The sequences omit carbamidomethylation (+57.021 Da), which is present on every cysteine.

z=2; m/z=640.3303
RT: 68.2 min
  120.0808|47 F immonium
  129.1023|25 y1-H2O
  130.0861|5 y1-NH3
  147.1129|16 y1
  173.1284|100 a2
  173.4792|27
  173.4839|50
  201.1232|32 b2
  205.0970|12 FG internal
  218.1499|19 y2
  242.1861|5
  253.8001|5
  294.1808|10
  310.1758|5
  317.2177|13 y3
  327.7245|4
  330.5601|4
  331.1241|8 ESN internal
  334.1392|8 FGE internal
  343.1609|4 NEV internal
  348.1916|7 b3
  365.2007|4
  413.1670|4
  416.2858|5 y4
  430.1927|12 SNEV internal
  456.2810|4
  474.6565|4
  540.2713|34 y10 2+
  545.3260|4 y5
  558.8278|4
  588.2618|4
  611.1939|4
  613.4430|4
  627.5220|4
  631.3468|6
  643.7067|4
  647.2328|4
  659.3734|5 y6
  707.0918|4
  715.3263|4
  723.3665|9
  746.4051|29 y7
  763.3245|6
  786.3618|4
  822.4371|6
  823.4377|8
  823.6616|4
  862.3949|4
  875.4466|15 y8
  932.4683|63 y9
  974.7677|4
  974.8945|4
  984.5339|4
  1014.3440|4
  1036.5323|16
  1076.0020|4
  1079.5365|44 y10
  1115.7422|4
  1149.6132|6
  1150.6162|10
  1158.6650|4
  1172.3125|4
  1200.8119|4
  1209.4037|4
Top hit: SLFGESNEVVAK [0.99]
Formula: C56H90N14O20 | Monoisotopic mass: 1278.6456 Da | Precursor mass error: +0.4 ppm | Explained intensity: 65% | Bonds covered: 10 of 11 | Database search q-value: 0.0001 | Source protein: Chloroplast triosephosphate isomerase (TIM, Q5S7Y5) | Protein positions: 128-139 | Species: Chlamydomonas reinhardtii

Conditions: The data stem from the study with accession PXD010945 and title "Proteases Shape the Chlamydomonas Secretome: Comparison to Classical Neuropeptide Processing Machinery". The sample originates from Chlamydomonas reinhardtii. Experimental condition: material: soluble secretome of mating gametes; extract: SDS-PAGE gel slice, tryptic digest. The digestion used trypsin. Run on Orbitrap Fusion, fragmented with HCD.